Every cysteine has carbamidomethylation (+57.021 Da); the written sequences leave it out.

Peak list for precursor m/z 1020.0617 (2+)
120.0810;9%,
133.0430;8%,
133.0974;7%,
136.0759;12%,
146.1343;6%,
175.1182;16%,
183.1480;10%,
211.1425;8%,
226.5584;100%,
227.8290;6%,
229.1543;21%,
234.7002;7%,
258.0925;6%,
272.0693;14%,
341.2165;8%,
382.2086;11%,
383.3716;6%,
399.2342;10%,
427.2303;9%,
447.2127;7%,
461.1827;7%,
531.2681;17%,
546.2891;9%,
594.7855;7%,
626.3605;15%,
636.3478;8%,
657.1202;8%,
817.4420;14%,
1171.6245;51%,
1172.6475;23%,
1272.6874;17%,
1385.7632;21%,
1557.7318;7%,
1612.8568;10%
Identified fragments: 546.2891 [y5] | 817.4420 [y8 +GTI] | 1171.6245 [y12] | 1272.6874 [y13 +T] | 1385.7632 [y14 +L] | 427.2303 [b6] | 636.3478 [b9-H2O] | 399.2342 [a6] | 341.2165 [int(LGGI)]
Proposed peptide: AGGAGLGGILTPTGVGTIVENGK
ID confidence: very likely
PTMs: none
Elemental formula: C88H151N25O30
Monoisotopic mass: 2038.1059 Da
Precursor mass error: +1.5 ppm
Explained intensity: 30%
Backbone bonds with an ion: 6 of 22
Protein's organism: Fervidobacterium changbaicum
Measured neutral mass: 2038.109 Da
Order not fixed by the main ion series: A1-L6, G7-I9, P12-V15, G16-I18, V19-K23

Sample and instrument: Sample organism: Fervidobacterium changbaicum. Recorded for this sample: strain: CBS-1; genome: CP026721. The proteins had been digested by trypsin. MS instrument: Orbitrap Exploris 480.